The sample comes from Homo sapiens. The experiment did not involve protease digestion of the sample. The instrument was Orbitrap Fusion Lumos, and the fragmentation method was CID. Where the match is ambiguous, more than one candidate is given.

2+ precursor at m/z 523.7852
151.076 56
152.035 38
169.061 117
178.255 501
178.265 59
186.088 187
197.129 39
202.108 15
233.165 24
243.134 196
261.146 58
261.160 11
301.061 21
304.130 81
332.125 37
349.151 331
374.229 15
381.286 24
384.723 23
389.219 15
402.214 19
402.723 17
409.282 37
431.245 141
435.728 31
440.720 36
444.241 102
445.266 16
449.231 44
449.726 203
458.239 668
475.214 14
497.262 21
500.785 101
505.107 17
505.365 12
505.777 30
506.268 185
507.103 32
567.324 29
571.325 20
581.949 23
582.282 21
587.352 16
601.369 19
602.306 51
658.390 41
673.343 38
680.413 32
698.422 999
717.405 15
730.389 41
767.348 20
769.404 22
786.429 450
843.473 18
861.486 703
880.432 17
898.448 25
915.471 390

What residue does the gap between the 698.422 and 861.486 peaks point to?
The gap is 163.064, which matches tyrosine (Y), residue mass 163.063.

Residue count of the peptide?
9 amino acid residues.

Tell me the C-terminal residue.
Leucine or isoleucine, L/I.

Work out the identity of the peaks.
698.422  y6
861.486  y7
458.239  b8^2
786.429  b7
915.471  b8
349.151  b3
449.726  b8-NH3^2
243.134  y2-H2O
186.088  b2
431.245  y7^2
169.061  b2-NH3
261.146  y2
602.306  b5
449.231  b8-H2O^2
673.343  b6
332.125  b3-NH3
680.413  y6-H2O
567.324  internal-PRALE
898.448  b8-NH3
769.404  b7-NH3
601.369  y5
843.473  y7-H2O
445.266  y4
374.229  y3

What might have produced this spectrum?
GQYPRALEL
ID confidence: confident, 99%

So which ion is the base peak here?
m/z 698.422 = y6; the last 6 residues (PRALEL), charge 1+.